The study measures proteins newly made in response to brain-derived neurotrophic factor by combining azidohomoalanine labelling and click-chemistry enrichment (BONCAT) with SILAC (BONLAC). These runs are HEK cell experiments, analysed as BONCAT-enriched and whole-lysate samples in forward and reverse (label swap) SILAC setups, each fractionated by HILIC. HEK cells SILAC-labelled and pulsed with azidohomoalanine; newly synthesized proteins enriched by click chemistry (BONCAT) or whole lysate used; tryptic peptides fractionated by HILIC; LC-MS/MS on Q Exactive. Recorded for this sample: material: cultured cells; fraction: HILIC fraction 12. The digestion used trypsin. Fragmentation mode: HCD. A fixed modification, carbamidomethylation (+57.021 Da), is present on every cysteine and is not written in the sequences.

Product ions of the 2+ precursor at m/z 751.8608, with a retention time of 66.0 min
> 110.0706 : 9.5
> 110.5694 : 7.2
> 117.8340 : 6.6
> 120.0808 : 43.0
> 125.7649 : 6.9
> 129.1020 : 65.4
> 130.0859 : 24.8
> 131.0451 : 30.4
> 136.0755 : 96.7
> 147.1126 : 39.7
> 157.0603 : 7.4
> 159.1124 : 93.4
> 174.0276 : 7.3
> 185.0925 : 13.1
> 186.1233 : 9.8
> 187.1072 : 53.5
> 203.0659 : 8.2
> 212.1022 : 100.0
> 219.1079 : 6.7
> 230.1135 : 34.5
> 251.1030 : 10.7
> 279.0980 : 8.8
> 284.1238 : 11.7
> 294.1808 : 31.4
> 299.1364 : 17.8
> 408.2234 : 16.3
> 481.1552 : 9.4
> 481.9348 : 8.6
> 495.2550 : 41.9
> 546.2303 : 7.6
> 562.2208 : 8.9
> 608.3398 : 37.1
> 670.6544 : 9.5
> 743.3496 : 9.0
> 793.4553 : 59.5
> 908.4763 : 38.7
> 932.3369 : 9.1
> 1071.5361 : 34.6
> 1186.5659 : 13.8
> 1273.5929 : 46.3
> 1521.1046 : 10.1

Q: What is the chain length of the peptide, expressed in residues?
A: Length: 13 residues.

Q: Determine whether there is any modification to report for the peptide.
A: Yes, modified as follows: carbamylation on the N-terminus.

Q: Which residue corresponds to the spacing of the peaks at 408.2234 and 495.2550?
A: They sit 87.0316 apart, and that matches serine (S) (residue mass 87.0320).

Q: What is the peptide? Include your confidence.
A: [+43.0058]-SVSDYDGKLSNFK
Conf.: 99%

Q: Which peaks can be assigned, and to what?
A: y1 147.1126 | y2 294.1808 | y3 408.2234 | y4 495.2550 | y5 608.3398 | y7 793.4553 | y8 908.4763 | y9 1071.5361 | y10 1186.5659 | y11 1273.5929 | b1 131.0451 | b2 230.1135 | y1-H2O 129.1020 | y1-NH3 130.0859 | b2-H2O 212.1022 | b3-H2O 299.1364 | parent-NH3 2+ 743.3496 | internal VS-CO 159.1124 | internal GK 186.1233 | internal VS 187.1072 | internal SD 203.0659 | internal DY-CO 251.1030 | internal DY 279.0980 | internal SDYD 481.1552 | immonium F 120.0808 | immonium Y 136.0755

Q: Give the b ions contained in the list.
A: b1 and b2.